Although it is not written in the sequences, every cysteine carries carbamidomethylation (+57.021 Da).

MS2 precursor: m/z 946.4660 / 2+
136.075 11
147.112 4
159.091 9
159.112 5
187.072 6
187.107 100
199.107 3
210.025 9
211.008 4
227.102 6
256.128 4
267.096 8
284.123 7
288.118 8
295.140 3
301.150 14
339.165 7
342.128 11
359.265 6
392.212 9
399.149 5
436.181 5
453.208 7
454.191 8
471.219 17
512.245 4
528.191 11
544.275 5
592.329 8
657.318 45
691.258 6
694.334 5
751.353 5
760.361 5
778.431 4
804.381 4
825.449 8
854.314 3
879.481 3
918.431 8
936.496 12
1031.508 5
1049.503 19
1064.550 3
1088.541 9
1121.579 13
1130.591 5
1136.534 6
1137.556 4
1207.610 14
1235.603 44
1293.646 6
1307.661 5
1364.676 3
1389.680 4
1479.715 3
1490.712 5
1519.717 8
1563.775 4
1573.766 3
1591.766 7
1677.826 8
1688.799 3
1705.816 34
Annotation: y3+ +NPA 301.150 | y7+ 657.318 | y8+ +F 804.381 | y11+ +RLG 1130.591 | y12+ +Y 1293.646 | y13+ +A 1364.676 | y14+ +D 1479.715 | b2+ +VS 187.107 | b8+ 918.431 | b9+ +L 1031.508 | b10+ +G 1088.541 | b11+ +F 1235.603 | b13+ +PG 1389.680 | b14+ +T 1490.712 | b15+ +T 1591.766 | b16+ +N 1705.816 | y3-NH3+ 284.123 | b15-H2O+ 1573.766 | b16-NH3+ 1688.799 | a2+ 159.112 | a11+ 1207.610 | a15+ 1563.775 | a16+ 1677.826 | int. DA 187.072 | int. PE-CO 199.107 | int. PE 227.102 | int. PGT 256.128 | int. PED 342.128 | int. PGTTN 471.219 | immonium Y 136.075
Candidates, best first:
  VSPEDAYRLGFPGTTNPA: 99%
Theoretical neutral mass: 1890.9112 Da | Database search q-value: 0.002 | Specificity: one end was not made by the enzyme | Order not fixed by the main ion series: V1-S2, P3-E4, P12-G13, P17-A18

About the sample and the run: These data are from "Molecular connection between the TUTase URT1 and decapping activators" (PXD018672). Sample from Arabidopsis thaliana. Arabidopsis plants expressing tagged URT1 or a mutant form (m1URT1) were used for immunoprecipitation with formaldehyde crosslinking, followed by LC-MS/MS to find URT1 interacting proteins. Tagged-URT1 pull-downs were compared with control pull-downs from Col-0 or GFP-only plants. The peptides result from digestion with trypsin.